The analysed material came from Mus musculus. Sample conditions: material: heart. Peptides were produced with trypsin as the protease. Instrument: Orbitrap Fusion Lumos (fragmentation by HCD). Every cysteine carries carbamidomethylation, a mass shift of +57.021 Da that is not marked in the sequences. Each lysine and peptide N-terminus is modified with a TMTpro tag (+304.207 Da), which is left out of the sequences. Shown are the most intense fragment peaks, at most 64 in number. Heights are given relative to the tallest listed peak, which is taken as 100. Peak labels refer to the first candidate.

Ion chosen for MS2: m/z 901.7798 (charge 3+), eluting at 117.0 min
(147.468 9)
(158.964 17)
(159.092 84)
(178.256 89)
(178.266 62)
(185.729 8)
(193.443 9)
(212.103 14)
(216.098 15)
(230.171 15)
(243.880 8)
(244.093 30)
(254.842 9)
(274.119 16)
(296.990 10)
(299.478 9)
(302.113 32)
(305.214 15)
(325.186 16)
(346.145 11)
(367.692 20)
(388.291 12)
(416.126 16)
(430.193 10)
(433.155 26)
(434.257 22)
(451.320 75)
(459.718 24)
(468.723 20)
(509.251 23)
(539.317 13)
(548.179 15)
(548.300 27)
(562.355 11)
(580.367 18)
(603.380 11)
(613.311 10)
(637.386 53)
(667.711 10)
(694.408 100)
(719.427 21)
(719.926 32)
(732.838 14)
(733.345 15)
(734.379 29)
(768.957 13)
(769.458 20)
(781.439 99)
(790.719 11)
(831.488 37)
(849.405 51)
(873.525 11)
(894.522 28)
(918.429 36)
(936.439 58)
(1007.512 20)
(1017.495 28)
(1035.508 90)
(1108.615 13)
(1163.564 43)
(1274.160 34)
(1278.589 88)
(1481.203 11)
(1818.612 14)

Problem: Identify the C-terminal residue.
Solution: The residue is lysine (K).

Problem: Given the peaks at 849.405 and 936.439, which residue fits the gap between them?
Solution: The gap comes to 87.034. The residue that fits is serine (S), residue mass 87.032.

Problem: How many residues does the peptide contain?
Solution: The peptide has 19 residues.

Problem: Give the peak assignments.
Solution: immonium W = 159.092 | internal-QD-CO = 216.098 | internal-QD = 244.093 | internal-WD-CO = 274.119 | internal-WD = 302.113 | whole tag = 305.214 | internal-MDV = 346.145 | internal-DSVQ = 430.193 | internal-DWM = 433.155 | b(1) = 434.257 | y(1) = 451.320 | internal-DWMD = 548.179 | b(3) = 548.300 | y(2)-H2O = 562.355 | y(2) = 580.367 | y(3) = 637.386 | y(4) = 694.408 | b(4) = 734.379 | y(5) = 781.439 | b(5) = 849.405 | y(6) = 894.522 | b(6)-H2O = 918.429 | b(6) = 936.439 | a(7) = 1007.512 | b(7)-H2O = 1017.495 | b(7) = 1035.508 | y(8) = 1108.615 | b(8) = 1163.564 | b(9) = 1278.589

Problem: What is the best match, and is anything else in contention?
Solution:
1. EGGWDSVQDWMDVLSGGEK - 99%

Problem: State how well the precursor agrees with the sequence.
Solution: Calculation gives m/z 901.7787, hence an error of +1.2 ppm.